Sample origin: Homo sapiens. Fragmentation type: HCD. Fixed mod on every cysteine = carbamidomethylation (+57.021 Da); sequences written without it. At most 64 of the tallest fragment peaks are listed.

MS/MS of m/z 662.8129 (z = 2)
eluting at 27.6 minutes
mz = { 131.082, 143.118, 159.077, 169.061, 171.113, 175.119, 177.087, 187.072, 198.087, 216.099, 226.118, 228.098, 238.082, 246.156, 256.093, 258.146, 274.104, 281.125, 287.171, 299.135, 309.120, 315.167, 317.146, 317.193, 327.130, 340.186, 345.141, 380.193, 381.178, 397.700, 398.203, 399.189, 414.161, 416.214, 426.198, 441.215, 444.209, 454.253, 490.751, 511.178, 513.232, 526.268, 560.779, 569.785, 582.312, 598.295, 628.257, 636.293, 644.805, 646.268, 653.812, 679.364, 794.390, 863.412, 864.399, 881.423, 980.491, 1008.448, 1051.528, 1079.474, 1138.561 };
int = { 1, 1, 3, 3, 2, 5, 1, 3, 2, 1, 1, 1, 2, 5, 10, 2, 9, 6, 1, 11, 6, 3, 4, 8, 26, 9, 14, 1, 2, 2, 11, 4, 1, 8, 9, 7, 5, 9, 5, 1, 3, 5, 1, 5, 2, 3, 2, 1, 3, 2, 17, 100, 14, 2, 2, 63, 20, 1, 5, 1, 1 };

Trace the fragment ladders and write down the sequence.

Neutral precursor mass: 1323.611 Da, from m/z 662.8129 at charge 2+.

Take water plus a proton (19.018) as the start and read the y series from the C-terminus:
y1 175.119: +156.101 = R
y2 246.156: +71.037 = A
y3 317.193: +71.037 = A
y4 454.253: +137.060 = H
y5 582.312: +128.059 = Q
y6 679.364: +97.052 = P
y7 794.390: +115.026 = D
y8 881.423: +87.033 = S
y9 980.491: +99.068 = V
y10 1051.528: +71.037 = A
y11 1138.561: +87.033 = S
From the last y ion up to MH+: 186.06 = possibly A + D, or E + G (order not shown)

b series (read from the N-terminus; start 1.007, a proton):
b 187.072: +186.065 = possibly W, or A + D, or E + G (order not shown)
b 274.104: +87.032 = S
b 345.141: +71.037 = A
b 444.209: +99.068 = V
b 646.268: +202.059 = possibly A + M, or D + S (order not shown)
b 1008.448: +362.180 = an open gap
b 1079.474: +71.026 = A
What remains between the final b ion and the whole peptide (MH+, less water)? 227.13 = possibly A + R, or L/I + N, or Q + V (order not shown)

So far the sequence reads <gap 186.065>SAVSDPQHAAR, with masses in place of the unread parts.

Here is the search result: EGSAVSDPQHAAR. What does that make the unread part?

The gap of 186.065 is EG, calculated 186.064.
Whole peptide: calculated 1323.617 Da, measured 1323.611.

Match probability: 90%
Peak assignments: internal-AV-CO = 143.118; a2+ = 159.077; b2-H2O+ = 169.061; internal-AV = 171.113; y1+ = 175.119; b2+ = 187.072; internal-GSA-H2O = 198.087; internal-GSA = 216.099; internal-PQ = 226.118; y2+ = 246.156; b3-H2O+ = 256.093; internal-SAV = 258.146; b3+ = 274.104; internal-GSAV = 315.167; a4+ = 317.146; y3+ = 317.193; b4-H2O+ = 327.130; y6++ = 340.186; b4+ = 345.141; y7++ = 397.700; internal-VSDP = 399.189; a5+ = 416.214; b5-H2O+ = 426.198; y8++ = 441.215; b5+ = 444.209; y4+ = 454.253; y9++ = 490.751; b6-H2O+ = 513.232; y10++ = 526.268; y11-H2O++ = 560.779; y11++ = 569.785; y5+ = 582.312; y12++ = 598.295; b7-H2O+ = 628.257; b7+ = 646.268; prec-H2O++ = 653.812; y6+ = 679.364; y7+ = 794.390; y8-H2O+ = 863.412; y8-NH3+ = 864.399; y8+ = 881.423; y9+ = 980.491; b10+ = 1008.448; y10+ = 1051.528; b11+ = 1079.474; y11+ = 1138.561